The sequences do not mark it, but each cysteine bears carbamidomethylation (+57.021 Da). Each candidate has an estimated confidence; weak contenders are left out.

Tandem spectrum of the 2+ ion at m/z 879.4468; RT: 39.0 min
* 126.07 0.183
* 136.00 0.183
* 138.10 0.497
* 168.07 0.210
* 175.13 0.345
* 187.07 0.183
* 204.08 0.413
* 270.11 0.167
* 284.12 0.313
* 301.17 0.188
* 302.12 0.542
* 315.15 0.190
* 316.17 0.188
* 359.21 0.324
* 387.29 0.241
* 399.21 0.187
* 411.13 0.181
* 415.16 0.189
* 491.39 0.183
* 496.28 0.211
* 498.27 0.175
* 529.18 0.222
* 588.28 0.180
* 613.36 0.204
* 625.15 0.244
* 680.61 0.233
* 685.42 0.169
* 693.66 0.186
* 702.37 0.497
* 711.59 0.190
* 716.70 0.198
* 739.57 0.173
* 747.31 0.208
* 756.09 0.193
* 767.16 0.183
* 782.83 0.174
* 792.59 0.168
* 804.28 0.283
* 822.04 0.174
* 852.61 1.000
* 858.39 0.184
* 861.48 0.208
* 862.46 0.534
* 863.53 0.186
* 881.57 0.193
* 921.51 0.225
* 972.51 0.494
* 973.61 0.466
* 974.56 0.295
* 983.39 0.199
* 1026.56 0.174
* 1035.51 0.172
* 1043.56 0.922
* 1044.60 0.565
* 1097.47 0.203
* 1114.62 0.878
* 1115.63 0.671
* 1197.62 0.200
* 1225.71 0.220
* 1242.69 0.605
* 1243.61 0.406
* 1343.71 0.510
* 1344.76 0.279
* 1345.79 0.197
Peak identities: 175.13 (y1 +R), 359.21 (y3 +AL), 588.28 (y5 +ND), 702.37 (y6 +N), 858.39 (y7 +K(+27.99)), 972.51 (y8 +N), 1043.56 (y9 +A), 1114.62 (y10 +A), 1242.69 (y11 +Q), 1343.71 (y12 +T), 187.07 (b2 +VS), 302.12 (b3 +D), 415.16 (b4 +L), 792.59 (b15++), 685.42 (y6-NH3), 1026.56 (y9-NH3), 284.12 (b3-H2O), 498.27 (b5-H2O), 387.29 (a4), 1044.60 (y9 isotope), 1115.63 (y10 isotope), 1243.61 (y11 isotope), 1344.76 (y12 isotope)
Matches:
- VSDLTQAANK(+27.99)NNDALR 90%
Calculated mass: 1756.8704 Da; Precursor mass error: +4.9 ppm; Share of listed intensity explained: 47%; Backbone bonds with an ion: 12 of 15; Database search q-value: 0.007; Species: Homo sapiens; Neutral mass: 1756.879 Da

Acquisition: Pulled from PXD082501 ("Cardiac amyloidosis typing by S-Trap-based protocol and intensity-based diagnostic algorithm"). In terms of species, the sample is from Homo sapiens. Conditions of this sample: material: endomyocardial biopsy, amyloid-rich microdissected area; clinical group: cardiac amyloidosis; extract: S-Trap tryptic digest. Cleavage enzyme: trypsin. The instrument in this experiment was Orbitrap Fusion; ions were fragmented by HCD. The fragment scans are low resolution (about ±0.5 m/z).